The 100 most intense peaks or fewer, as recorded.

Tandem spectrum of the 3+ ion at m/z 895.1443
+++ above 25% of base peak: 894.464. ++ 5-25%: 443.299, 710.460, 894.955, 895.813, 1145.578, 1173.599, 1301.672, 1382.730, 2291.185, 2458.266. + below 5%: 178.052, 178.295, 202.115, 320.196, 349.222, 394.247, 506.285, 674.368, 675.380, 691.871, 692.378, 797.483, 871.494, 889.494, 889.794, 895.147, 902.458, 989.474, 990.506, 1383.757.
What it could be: {"KPPAPPSPVQSQSPSTNWSPAVPAKK": 0.90}
PTMs: none
Elemental formula: C121H191N33O36
Share of listed intensity explained: 29%
Cleavages seen: 8 of 25
From protein: Serine/arginine repetitive matrix protein 1 (Srrm1, Q52KI8)
Position in protein: 804-829
Measured neutral mass: 2682.411 Da
Explained peaks:
443.299	y4
710.460	y7 +PAV
797.483	y8 +S
1382.730	y13
691.871	y13²⁺
1145.578	y22²⁺
2458.266	y24 +PA
394.247	b4
675.380	b7 +PPS
871.494	b9 +PV
1301.672	b13
692.378	y13²⁺ isotope

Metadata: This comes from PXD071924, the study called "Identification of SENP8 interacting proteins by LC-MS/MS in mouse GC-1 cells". Derived from Mus musculus. The study asks which proteins interact with the deneddylase SENP8 in the mouse spermatogonial cell line GC-1. Flag-tagged SENP8 was overexpressed and pulled down with anti-Flag beads, and the pull-down was compared with a negative control pull-down by label-free LC-MS/MS. Protease: trypsin. Instrument = Orbitrap Fusion Lumos. Note that fragments of known charge are reported as if singly charged.